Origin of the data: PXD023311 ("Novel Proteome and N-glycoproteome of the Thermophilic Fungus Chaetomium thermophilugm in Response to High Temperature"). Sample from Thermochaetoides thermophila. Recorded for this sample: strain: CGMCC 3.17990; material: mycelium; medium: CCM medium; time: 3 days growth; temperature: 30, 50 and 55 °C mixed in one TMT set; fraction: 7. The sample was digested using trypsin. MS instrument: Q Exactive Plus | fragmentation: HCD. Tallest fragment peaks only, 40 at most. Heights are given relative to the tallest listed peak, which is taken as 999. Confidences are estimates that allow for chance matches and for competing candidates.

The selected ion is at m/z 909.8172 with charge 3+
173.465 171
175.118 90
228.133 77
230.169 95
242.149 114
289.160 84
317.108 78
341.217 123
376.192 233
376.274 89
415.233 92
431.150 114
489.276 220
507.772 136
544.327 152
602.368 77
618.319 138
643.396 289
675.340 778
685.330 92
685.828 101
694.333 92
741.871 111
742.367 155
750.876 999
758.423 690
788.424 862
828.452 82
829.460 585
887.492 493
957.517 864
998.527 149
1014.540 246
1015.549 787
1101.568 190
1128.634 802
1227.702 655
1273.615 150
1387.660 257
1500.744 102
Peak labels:
175.118,y1
228.133,int NI
230.169,tag ion
242.149,int IQ
289.160,y2
317.108,int GSGD
341.217,int VIQ
376.192,y3
489.276,y4
544.327,b3
618.319,y5
643.396,b4
675.340,y6
758.423,b5
788.424,y7
829.460,b6
887.492,y8
957.517,b7
998.527,y9-NH3
1014.540,b8
1015.549,y9
1101.568,b9
1128.634,y10
1227.702,y11
1273.615,b11
1387.660,b12
1500.744,b13
First choice: [TMT6plex]-ISNVDAQGSGDNIVIQVIGEISNR
Probability: 99%
Modifications: a TMT 6/10/11-plex tag on the N-terminus | Formula: C112[13C]4H196N33[15N]O41 | Monoisotopic mass: 2726.4402 Da | Share of listed intensity explained: 80% | Cleavages seen: 20 of 23 | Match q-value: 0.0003 | From protein: Uncharacterized protein (CTHT_0025970, G0S697) | Taxon: Chaetomium thermophilum | Neutral mass: 2726.430 Da | Order not shown by the fragments: I1-N3, G10-D11